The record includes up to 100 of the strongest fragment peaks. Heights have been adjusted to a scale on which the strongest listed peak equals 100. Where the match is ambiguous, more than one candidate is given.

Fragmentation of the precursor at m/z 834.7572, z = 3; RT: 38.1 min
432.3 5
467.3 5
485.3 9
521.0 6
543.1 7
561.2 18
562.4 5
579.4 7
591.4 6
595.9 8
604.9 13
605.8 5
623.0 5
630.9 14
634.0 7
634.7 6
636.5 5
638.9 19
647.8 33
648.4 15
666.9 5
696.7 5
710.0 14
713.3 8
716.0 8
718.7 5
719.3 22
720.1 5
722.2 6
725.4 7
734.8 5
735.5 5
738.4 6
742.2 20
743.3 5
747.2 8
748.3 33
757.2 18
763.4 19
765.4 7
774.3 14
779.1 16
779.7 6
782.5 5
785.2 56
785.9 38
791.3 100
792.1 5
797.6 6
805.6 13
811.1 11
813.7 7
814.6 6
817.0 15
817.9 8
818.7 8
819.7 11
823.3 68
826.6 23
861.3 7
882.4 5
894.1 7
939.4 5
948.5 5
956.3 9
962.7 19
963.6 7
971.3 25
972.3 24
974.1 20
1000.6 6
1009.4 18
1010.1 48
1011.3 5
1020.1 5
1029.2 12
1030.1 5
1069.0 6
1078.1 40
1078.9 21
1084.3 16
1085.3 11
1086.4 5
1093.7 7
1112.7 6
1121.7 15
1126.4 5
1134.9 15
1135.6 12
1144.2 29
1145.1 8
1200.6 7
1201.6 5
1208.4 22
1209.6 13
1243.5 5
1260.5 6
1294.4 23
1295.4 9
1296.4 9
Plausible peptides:
1. SKTEDHEEAGPLPTKVNLAHSEI: 99%
Precursor mass error: +4.0 ppm
Share of listed intensity explained: 38%
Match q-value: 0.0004
Protein match: Transmembrane protein 59 (TMEM59, Q9BXS4)
Species: Homo sapiens
Precursor neutral mass: 2501.250 Da
Fragment ions: 485.3 = y4; 561.2 = b5; 604.9 = y11²⁺; 647.8 = b12²⁺; 710.0 = y13²⁺; 747.2 = b14²⁺; 748.3 = b21³⁺; 774.3 = y15²⁺; 791.3 = b22³⁺; 811.1 = b15²⁺; 882.4 = y8; 956.3 = b8; 971.3 = y18²⁺; 974.1 = b18²⁺; 1009.4 = b19²⁺ or b9-H2O; 1029.2 = y19²⁺; 1078.1 = b20²⁺; 1084.3 = b10; 1085.3 = b10 13C; 1121.7 = b21²⁺; 1144.2 = y21²⁺; 1208.4 = y11; 1209.6 = y11 13C; 1294.4 = b12; 1295.4 = b12 13C

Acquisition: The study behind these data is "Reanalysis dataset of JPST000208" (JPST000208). This sample is of Homo sapiens origin. Protein digestion was performed with trypsin. The data come from LTQ Orbitrap Velos. Fragment masses are of low resolution, good to about 0.5 m/z.